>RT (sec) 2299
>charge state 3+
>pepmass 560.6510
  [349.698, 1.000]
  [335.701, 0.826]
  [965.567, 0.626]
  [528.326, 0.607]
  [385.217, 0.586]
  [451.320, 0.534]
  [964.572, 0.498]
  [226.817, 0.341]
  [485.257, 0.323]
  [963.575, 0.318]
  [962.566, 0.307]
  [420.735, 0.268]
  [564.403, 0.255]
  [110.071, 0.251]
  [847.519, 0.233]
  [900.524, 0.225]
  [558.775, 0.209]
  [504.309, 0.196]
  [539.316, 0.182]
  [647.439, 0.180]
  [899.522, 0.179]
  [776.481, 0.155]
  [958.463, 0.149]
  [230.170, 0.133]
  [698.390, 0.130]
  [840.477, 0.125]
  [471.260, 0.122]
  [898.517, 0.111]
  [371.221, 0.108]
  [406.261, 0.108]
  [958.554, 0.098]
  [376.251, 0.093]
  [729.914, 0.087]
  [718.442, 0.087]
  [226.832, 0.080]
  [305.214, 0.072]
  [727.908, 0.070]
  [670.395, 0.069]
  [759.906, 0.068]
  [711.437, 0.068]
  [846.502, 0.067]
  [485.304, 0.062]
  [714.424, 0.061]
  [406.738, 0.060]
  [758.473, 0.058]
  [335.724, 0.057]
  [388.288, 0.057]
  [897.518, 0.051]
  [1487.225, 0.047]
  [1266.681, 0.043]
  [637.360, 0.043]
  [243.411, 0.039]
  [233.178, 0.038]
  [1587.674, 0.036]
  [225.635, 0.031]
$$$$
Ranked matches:
1. [+304.2071]-AQGHAAEM[+15.9949]LK[+304.2071] [high]
Modifications: a TMTpro tag on the N-terminus, oxidation on M8 and a TMTpro tag on K10
Formula: C60[13C]14H124N16[15N]4O21S
Error: -0.6 ppm
Matched intensity: 46%
Bond coverage: 8 of 9
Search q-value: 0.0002
Organism: Bdellovibrio bacteriovorus
Neutral mass: 1678.931 Da
Residues whose order the peaks leave open: G3-H4
Fragment matches: 349.698 [b4++], 385.217 [b5++], 451.320 [y1+], 485.257 [b7++], 420.735 [b6++], 564.403 [y2+], 110.071 [imm(H)], 847.519 [y5-CH4SO+], 558.775 [b8++], 504.309 [b2+], 539.316 [prec-CH4SO+++], 647.439 [y3-CH4SO+], 776.481 [y4-CH4SO+], 698.390 [b4+], 840.477 [prec++], 376.251 [b1+], 305.214 [cleaved tag], 670.395 [a4+], 711.437 [y3+]

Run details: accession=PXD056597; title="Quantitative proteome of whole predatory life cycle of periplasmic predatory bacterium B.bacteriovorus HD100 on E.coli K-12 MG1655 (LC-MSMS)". The sample material stems from Bdellovibrio bacteriovorus HD100. Experimental condition: strain: HD100 and K-12 MG1655; material: cell pellet; genotype: wild type; medium: Ca/HEPES buffer. Enzymatic digestion was performed using trypsin. The mass spectrometer was Orbitrap Fusion Lumos.